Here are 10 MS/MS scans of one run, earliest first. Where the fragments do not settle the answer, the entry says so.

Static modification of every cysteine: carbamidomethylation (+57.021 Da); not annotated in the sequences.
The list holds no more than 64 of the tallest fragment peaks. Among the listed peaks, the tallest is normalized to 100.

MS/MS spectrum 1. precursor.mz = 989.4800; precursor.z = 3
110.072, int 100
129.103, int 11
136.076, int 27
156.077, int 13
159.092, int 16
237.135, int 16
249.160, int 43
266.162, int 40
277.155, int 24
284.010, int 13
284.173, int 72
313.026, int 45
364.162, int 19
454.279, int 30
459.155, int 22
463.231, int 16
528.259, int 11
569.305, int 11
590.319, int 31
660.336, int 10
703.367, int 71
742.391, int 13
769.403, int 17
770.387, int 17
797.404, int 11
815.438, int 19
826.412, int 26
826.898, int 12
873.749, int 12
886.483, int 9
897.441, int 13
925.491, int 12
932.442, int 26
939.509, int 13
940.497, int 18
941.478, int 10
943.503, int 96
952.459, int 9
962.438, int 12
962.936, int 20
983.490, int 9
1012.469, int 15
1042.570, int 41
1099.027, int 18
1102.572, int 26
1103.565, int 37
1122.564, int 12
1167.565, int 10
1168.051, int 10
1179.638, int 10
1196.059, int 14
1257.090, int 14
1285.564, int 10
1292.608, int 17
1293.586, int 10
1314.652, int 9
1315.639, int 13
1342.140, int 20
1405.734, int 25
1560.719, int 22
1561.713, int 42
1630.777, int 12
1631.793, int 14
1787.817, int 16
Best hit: YIAN[Deamidated]LGHGLYPDMDPEHVGAFVDAVHK
Probability: 0.98
Formula: C135H196N34O40S
Annotation: 110.072 -> imm. H; 129.103 -> y1-H2O; 136.076 -> imm. Y; 237.135 -> internal HV; 249.160 -> a2; 266.162 -> y2-H2O; 277.155 -> b2; 284.173 -> y2; 364.162 -> internal PEH; 454.279 -> y4; 459.155 -> internal PDMD; 463.231 -> internal PEHV; 569.305 -> y5; 590.319 -> y11^2; 703.367 -> y13^2; 742.391 -> a7; 770.387 -> b7; 815.438 -> y7; 826.412 -> y15^2; 873.749 -> y24^3; 886.483 -> y8; 925.491 -> y9-H2O; 932.442 -> y17^2; 940.497 -> b9; 943.503 -> y9; 962.936 -> b17^2; 983.490 -> prec-H2O^3; 1012.469 -> b18^2; 1042.570 -> y10; 1099.027 -> y20^2; 1103.565 -> b10; 1167.565 -> y21^2; 1179.638 -> y11; 1196.059 -> y22^2; 1257.090 -> b23^2; 1292.608 -> b24^2; 1315.639 -> b12; 1342.140 -> b25^2; 1405.734 -> y13; 1561.713 -> b14; 1787.817 -> b16

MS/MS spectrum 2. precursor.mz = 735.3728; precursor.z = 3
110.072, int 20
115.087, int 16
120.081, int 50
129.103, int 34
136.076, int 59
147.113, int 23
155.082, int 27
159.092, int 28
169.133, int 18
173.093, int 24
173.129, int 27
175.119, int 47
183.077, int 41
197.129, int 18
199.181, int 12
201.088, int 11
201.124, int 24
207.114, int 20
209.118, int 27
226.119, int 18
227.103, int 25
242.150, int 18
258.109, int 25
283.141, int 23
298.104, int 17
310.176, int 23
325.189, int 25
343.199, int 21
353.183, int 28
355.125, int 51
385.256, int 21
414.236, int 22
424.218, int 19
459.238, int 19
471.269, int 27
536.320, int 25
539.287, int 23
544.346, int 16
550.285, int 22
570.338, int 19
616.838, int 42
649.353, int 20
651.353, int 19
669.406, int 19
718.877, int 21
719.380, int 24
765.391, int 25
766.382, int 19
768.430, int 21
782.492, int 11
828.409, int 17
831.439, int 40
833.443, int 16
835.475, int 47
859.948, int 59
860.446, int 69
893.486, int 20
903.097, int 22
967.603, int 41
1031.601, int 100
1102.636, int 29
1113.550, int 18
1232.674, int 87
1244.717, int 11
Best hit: EAN[Deamidated]GLGPQGFPELKNDTFLR
Probability: 0.99
Formula: C98H150N26O32
Annotation: 120.081 -> imm. F; 173.093 -> a2; 175.119 -> y1; 183.077 -> b2-H2O; 201.088 -> b2; 283.141 -> internal GPQ; 298.104 -> b3-H2O; 325.189 -> internal GLGP; 355.125 -> b4-H2O; 536.320 -> y4; 616.838 -> y10^2; 651.353 -> y5; 718.877 -> y12^2; 719.380 -> y12^2 13C; 765.391 -> y6; 831.439 -> y14^2; 859.948 -> y15^2; 860.446 -> y15^2 13C; 893.486 -> y7; 1232.674 -> y10

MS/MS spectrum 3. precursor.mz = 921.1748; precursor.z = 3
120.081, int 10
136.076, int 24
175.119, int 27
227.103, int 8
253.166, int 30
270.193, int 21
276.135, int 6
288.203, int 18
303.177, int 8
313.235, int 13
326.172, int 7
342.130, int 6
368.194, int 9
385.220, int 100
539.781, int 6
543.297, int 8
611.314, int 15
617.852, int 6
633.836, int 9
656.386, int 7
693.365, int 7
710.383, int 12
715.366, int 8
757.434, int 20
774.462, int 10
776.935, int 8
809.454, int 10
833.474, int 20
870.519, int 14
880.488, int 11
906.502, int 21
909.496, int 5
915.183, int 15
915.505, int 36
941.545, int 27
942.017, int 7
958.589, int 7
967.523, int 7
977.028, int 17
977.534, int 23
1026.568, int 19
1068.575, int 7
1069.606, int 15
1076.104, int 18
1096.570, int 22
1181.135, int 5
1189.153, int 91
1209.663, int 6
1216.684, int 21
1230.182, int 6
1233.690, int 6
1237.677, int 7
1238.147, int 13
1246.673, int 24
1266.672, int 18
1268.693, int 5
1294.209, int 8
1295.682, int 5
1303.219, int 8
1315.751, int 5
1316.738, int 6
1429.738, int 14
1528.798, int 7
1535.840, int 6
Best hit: LRDPEVVASELGYVFQAITLTRQR
Probability: 0.99
Formula: C123H201N35O37
Annotation: 120.081 -> imm. F; 136.076 -> imm. Y; 175.119 -> y1; 227.103 -> internal PE; 253.166 -> b2-NH3; 270.193 -> b2; 276.135 -> internal FQ; 303.177 -> y2; 326.172 -> internal PEV; 342.130 -> internal DPE; 368.194 -> b3-NH3; 385.220 -> b3; 539.781 -> b10-H2O^2; 543.297 -> y4-NH3; 611.314 -> b5; 633.836 -> b12^2; 656.386 -> y5-NH3; 693.365 -> b6-NH3; 710.383 -> b6; 715.366 -> b13^2; 757.434 -> y6-NH3; 774.462 -> y6; 776.935 -> y13^2; 809.454 -> b7; 833.474 -> y14^2; 870.519 -> y7-NH3; 880.488 -> b8; 915.183 -> prec-H2O^3; 915.505 -> prec-NH3^3; 941.545 -> y8-NH3; 958.589 -> y8; 967.523 -> b9; 977.028 -> y17^2; 977.534 -> y17^2 13C; 1026.568 -> y18^2; 1068.575 -> a10; 1069.606 -> y9-NH3; 1076.104 -> y19^2; 1096.570 -> b10; 1189.153 -> y21^2; 1209.663 -> b11; 1216.684 -> y10-NH3; 1230.182 -> b22^2; 1233.690 -> y10; 1237.677 -> y22-H2O^2; 1238.147 -> y22-NH3^2; 1246.673 -> y22^2; 1266.672 -> b12; 1294.209 -> b23^2; 1315.751 -> y11-NH3; 1429.738 -> b13; 1528.798 -> b14; 1535.840 -> y13-NH3

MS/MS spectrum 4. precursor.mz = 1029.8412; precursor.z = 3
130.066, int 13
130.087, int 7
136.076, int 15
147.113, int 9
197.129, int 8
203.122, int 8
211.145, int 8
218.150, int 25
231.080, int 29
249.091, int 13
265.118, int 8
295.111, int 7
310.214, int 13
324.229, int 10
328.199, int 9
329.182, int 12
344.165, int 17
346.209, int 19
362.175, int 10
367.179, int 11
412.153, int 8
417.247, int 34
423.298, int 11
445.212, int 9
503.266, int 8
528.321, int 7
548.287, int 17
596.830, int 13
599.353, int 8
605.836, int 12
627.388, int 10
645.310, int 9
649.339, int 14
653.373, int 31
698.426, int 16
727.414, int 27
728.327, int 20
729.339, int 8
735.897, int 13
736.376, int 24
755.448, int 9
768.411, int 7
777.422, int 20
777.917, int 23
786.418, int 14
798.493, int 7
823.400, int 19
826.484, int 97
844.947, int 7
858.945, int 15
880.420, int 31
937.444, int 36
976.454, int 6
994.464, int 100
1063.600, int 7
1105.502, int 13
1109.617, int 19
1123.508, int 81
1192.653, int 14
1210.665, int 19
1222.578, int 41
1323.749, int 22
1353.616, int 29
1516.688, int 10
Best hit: VPLIGFAGAPWTLM[Oxidation]TYMVEGGGSSTMAQAK
Probability: 0.99
Formula: C138H215N33O41S3
Annotation: 130.087 -> y1-NH3; 136.076 -> imm. Y; 147.113 -> y1; 197.129 -> b2; 211.145 -> internal PL; 218.150 -> y2; 231.080 -> internal M[Oxidation]T-H2O; 249.091 -> internal M[Oxidation]T; 265.118 -> internal TY; 295.111 -> internal YM; 310.214 -> b3; 324.229 -> internal PLI; 328.199 -> y3-H2O; 329.182 -> y3-NH3; 344.165 -> internal TLM[Oxidation]-H2O; 346.209 -> y3; 362.175 -> internal TLM[Oxidation]; 412.153 -> internal M[Oxidation]TY; 417.247 -> y4; 423.298 -> b4; 528.321 -> internal PLIGF; 548.287 -> y5; 599.353 -> internal PLIGFA; 627.388 -> b6; 645.310 -> internal PWTLM[Oxidation]; 649.339 -> y6; 698.426 -> b7; 755.448 -> b8; 798.493 -> a9; 823.400 -> y8; 826.484 -> b9; 880.420 -> y9; 937.444 -> y10; 976.454 -> y11-H2O; 994.464 -> y11; 1105.502 -> y12-H2O; 1109.617 -> b11; 1123.508 -> y12; 1192.653 -> b12-H2O; 1210.665 -> b12; 1222.578 -> y13; 1323.749 -> b13; 1353.616 -> y14; 1516.688 -> y15

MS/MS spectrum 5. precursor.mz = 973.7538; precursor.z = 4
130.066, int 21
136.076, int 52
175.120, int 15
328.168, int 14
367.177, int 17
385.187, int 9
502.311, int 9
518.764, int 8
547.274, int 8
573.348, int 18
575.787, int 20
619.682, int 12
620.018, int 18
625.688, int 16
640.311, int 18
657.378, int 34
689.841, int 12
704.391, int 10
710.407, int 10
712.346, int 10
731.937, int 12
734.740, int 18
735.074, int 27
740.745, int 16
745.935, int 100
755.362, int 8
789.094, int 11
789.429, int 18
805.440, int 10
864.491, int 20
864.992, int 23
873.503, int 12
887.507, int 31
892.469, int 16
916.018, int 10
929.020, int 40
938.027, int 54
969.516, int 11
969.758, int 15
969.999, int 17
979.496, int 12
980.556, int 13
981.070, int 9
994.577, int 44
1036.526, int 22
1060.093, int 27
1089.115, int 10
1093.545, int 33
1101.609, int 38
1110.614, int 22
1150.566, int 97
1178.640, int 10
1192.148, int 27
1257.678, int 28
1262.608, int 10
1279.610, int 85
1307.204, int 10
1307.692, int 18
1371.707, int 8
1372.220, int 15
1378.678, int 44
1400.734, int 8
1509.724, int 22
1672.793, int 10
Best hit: [Gln->pyro-Glu]-QRLAGRVPLIGFAGAPWTLMTYMVEGGGSSTMAQAKR
Probability: 0.99
Formula: C172H275N49O48S3
Annotation: 136.076 -> imm. Y; 175.120 -> y1; 367.177 -> internal PWT-H2O; 385.187 -> internal PWT; 502.311 -> y4; 518.764 -> y10^2; 547.274 -> y11^2; 573.348 -> y5; 575.787 -> y12^2; 625.688 -> b18^3; 640.311 -> y13^2; 689.841 -> y14^2; 704.391 -> y6; 710.407 -> b14^2; 740.745 -> b21^3; 745.935 -> b15^2; 755.362 -> y15^2; 805.440 -> y7; 887.507 -> b17^2; 892.469 -> y8; 929.020 -> b18-H2O^2; 938.027 -> b18^2; 979.496 -> y9; 994.577 -> b19^2; 1036.526 -> y10; 1060.093 -> b20^2; 1093.545 -> y11; 1101.609 -> b21-H2O^2; 1110.614 -> b21^2; 1150.566 -> y12; 1192.148 -> b22^2; 1257.678 -> b23^2; 1279.610 -> y13; 1307.204 -> b24^2; 1371.707 -> b25^2; 1372.220 -> b25^2 13C; 1378.678 -> y14; 1509.724 -> y15; 1672.793 -> y16

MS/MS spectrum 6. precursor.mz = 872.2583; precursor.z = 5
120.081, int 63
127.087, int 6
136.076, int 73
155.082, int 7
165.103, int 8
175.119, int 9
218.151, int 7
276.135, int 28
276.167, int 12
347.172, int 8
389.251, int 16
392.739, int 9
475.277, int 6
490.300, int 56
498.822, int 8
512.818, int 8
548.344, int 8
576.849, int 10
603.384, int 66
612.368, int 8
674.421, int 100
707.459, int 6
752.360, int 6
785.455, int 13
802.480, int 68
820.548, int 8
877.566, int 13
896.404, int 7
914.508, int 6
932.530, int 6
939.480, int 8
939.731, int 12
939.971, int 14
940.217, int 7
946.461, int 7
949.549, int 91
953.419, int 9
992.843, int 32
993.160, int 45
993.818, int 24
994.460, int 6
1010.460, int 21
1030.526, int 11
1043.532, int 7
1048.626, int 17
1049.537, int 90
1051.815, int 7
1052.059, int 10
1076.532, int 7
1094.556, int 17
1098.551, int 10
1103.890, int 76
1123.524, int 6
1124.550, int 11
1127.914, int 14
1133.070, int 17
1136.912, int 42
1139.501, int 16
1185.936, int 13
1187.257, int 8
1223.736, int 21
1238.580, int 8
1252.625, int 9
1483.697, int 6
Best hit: GPSFPEPLREEQDLERLRDPEVVASELGYVFQAITLTR
Probability: 0.90
Formula: C194H306N52O62
Annotation: 120.081 -> imm. F; 127.087 -> a2; 136.076 -> imm. Y; 155.082 -> b2; 175.119 -> y1; 276.135 -> internal FQ; 276.167 -> y2; 347.172 -> internal FQA; 389.251 -> y3; 392.739 -> y7-H2O^2; 475.277 -> y8^2; 490.300 -> y4; 603.384 -> y5; 674.421 -> y6; 785.455 -> y7-NH3; 802.480 -> y7; 932.530 -> y8-NH3; 949.549 -> y8; 1030.526 -> b27^3; 1048.626 -> y9; 1049.537 -> b28^3; 1103.890 -> b29^3; 1124.550 -> b19-NH3^2; 1133.070 -> b19^2; 1136.912 -> b30^3; 1185.936 -> b31^3

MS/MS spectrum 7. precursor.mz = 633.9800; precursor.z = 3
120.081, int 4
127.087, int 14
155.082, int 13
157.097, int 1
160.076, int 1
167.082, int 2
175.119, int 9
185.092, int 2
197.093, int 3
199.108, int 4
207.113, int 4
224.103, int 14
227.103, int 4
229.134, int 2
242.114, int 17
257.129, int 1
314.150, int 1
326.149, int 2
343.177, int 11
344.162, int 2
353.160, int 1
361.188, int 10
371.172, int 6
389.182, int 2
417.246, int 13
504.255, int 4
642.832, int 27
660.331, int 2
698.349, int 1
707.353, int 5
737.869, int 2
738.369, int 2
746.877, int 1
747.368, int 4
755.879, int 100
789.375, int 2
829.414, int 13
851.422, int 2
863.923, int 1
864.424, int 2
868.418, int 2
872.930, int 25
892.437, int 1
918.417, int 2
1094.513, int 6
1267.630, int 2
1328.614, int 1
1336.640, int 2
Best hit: GPSFPEPLREEQDLER at M+1
Probability: 0.90
Formula: C82H127N23O29
Annotation: 120.081 -> imm. F; 127.087 -> a2; 155.082 -> b2; 157.097 -> internal PS-CO; 167.082 -> internal PS-H2O; 175.119 -> y1; 185.092 -> internal PS; 199.108 -> internal PE-CO; 224.103 -> b3-H2O; 227.103 -> internal PE; 242.114 -> b3; 361.188 -> a4; 371.172 -> b4-H2O; 389.182 -> b4; 417.246 -> y3; 642.832 -> y10^2; 660.331 -> y5; 698.349 -> y11-H2O^2; 707.353 -> y11^2; 746.877 -> y12-H2O^2; 747.368 -> y12-NH3^2; 755.879 -> y12^2; 789.375 -> y6; 829.414 -> y13^2; 863.923 -> y14-H2O^2; 864.424 -> y14-NH3^2; 872.930 -> y14^2; 918.417 -> y7; 1267.630 -> y10-NH3

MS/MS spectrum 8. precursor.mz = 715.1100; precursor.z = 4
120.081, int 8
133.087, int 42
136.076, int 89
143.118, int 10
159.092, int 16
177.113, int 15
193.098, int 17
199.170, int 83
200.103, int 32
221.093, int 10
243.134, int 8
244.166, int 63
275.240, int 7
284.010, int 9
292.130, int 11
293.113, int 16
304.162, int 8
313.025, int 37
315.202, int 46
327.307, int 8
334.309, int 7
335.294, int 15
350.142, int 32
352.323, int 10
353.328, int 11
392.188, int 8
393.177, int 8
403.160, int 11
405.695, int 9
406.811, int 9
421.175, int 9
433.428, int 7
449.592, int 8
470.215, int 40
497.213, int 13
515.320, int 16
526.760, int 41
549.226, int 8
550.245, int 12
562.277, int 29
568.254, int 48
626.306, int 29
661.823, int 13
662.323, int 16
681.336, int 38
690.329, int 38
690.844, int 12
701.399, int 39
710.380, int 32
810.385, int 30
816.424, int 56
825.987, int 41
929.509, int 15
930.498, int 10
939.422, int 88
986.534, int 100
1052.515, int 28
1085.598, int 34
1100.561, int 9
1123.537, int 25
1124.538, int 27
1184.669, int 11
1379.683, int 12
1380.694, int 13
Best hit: [Acetyl]-DGHFALEELAQAGYEVVGLDWTVAPK
Probability: 0.90
Formula: C131H193N31O41
Annotation: 120.081 -> imm. F; 136.076 -> imm. Y; 159.092 -> imm. W; 244.166 -> y2; 292.130 -> internal AGY; 315.202 -> y3; 403.160 -> internal DWT; 421.175 -> internal AGYE; 515.320 -> y5; 701.399 -> y6; 816.424 -> y7; 929.509 -> y8; 986.534 -> y9; 1085.598 -> y10; 1184.669 -> y11

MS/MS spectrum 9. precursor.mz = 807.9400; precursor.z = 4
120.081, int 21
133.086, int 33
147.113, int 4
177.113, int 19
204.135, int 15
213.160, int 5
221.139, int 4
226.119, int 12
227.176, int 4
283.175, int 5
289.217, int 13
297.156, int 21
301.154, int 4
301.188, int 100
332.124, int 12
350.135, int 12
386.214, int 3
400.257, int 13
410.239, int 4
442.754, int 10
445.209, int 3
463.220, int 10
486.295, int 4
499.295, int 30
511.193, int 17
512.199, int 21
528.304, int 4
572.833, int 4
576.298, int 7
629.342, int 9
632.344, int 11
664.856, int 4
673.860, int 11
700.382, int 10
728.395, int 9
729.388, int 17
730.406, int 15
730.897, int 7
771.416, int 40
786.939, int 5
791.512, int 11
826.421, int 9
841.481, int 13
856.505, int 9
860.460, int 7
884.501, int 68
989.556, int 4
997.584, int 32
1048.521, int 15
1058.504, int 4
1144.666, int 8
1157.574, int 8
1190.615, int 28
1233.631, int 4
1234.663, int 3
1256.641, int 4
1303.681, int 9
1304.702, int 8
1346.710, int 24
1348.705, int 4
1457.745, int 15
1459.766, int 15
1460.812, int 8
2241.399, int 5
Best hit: RFPLDAAIIFSDILVVPQALGMEVTMVPGK at M+1
Probability: 0.85
Runners-up: something unlisted 0.15
Formula: C149H243N35O40S2
Annotation: 120.081 -> imm. F; 147.113 -> y1; 204.135 -> y2; 213.160 -> internal LV; 226.119 -> internal PQ; 227.176 -> internal II; 283.175 -> y3-H2O; 297.156 -> internal PQA; 301.188 -> y3; 332.124 -> internal FSD-H2O; 350.135 -> internal FSD; 386.214 -> b7^2; 400.257 -> y4; 410.239 -> internal PQAL; 442.754 -> b8^2; 463.220 -> internal IFSD; 499.295 -> b9^2; 572.833 -> b10^2; 629.342 -> b5; 632.344 -> y6; 664.856 -> b12-H2O^2; 673.860 -> b12^2; 700.382 -> b6; 729.388 -> y14^2; 730.406 -> b13^2; 771.416 -> b7; 786.939 -> b14^2; 856.505 -> a8; 860.460 -> y8; 884.501 -> b8; 989.556 -> b18-H2O^2; 997.584 -> b9; 1048.521 -> y10; 1144.666 -> b10; 1346.710 -> b12; 1457.745 -> y14

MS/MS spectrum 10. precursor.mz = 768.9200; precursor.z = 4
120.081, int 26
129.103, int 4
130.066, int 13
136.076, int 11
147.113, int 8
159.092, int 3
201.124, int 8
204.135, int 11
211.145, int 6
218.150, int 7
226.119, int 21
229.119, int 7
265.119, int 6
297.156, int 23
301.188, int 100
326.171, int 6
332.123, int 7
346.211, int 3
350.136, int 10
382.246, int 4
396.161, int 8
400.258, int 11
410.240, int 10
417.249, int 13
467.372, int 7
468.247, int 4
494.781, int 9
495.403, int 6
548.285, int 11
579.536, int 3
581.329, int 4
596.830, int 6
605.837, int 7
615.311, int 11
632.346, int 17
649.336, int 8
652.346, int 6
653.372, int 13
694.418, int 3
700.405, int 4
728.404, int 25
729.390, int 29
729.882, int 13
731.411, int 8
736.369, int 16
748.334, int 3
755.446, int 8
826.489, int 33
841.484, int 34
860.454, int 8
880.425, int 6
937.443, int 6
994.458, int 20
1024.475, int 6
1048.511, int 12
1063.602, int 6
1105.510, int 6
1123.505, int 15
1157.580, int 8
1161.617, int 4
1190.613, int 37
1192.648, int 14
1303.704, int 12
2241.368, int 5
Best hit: FPLDAAIIFSDILVVPQALGMEVTMVPGK at M+1
Probability: 0.75
Runners-up: FPLDAAIIFSDILVVPQ[Deamidated]ALGMEVTMVPGK 0.10
A deamidated peptide is hard to tell from a heavier isotope of the unmodified one.
Annotation (top candidate): 120.081 -> imm. F; 129.103 -> y1-H2O; 147.113 -> y1; 201.124 -> internal VT; 204.135 -> y2; 211.145 -> internal PL; 226.119 -> internal PQ; 229.119 -> internal LD; 297.156 -> internal PQA; 301.188 -> y3; 326.171 -> internal PLD; 332.123 -> internal FSD-H2O; 350.136 -> internal FSD; 382.246 -> y4-H2O; 400.258 -> y4; 410.240 -> internal PQAL; 468.247 -> internal PLDAA; 581.329 -> internal PLDAAI; 615.311 -> b6; 632.346 -> y6; 700.405 -> a7; 728.404 -> b7; 729.390 -> y14^2; 731.411 -> y7; 841.484 -> b8; 860.454 -> y8; 1048.511 -> y10; 1161.617 -> y11; 1190.613 -> b11; 1303.704 -> b12

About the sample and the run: The sample is from Homo sapiens. The protease here was trypsin. The fragments were produced by HCD.